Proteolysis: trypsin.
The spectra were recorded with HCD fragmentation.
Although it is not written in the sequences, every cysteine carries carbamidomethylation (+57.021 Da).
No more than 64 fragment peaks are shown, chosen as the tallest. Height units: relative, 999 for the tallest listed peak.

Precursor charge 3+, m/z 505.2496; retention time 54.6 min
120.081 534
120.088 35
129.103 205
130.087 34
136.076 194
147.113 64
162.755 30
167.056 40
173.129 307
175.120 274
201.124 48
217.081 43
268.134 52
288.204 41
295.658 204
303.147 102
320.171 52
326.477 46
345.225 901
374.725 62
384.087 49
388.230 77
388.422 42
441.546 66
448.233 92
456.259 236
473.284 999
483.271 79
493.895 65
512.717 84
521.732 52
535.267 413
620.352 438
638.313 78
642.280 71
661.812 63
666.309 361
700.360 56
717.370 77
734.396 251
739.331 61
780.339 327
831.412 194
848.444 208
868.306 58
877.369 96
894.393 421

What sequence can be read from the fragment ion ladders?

The precursor, m/z 505.2496 with charge state 3+, has neutral mass 1512.727 Da.

y series, C-terminal residue first, counted from water plus a proton (19.018):
y1 175.120: +156.102 = R
y2 288.204: +113.084 = L/I
y3 345.225: +57.021 = G
y4 473.284: +128.059 = Q
y5 620.352: +147.068 = F
y6 734.396: +114.044 = N
y7 848.444: +114.048 = N
Delta mass, final y ion to intact peptide (MH+): 665.29 = an unresolved gap

Take a proton (1.007) as the start and read the b series from the N-terminus:
b2 320.171: +319.164 = a gap that may be R + Y (this step gives no order)
b3 448.233: +128.062 = Q
b4 535.267: +87.034 = S
b5 666.309: +131.042 = M
b6 780.339: +114.030 = N
b7 894.393: +114.054 = N

These singly charged ions give only part of the sequence: [319.164]QSMNNFQGLR. Each L may be isoleucine.

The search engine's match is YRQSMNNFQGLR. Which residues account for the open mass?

319.164 = YR (calculated 319.164)
Total: 1512.726 Da calculated, 1512.727 Da from the precursor.

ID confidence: almost certain, 99%
Interpreted peaks: 473.284 -> y4, 345.225 -> y3, 120.081 -> Imm-F, 620.352 -> y5, 894.393 -> b7, 535.267 -> b4, 666.309 -> b5, 780.339 -> b6, 175.120 -> y1, 734.396 -> y6, 456.259 -> y4-NH3, 848.444 -> y7, 831.412 -> y7-NH3, 136.076 -> Imm-Y, 303.147 -> b2-NH3, 877.369 -> b7-NH3, 448.233 -> b3, 512.717 -> b8-NH3(2+), 638.313 -> a5, 717.370 -> y6-NH3, 661.812 -> b11-NH3(2+), 268.134 -> b4(2+), 320.171 -> b2, 288.204 -> y2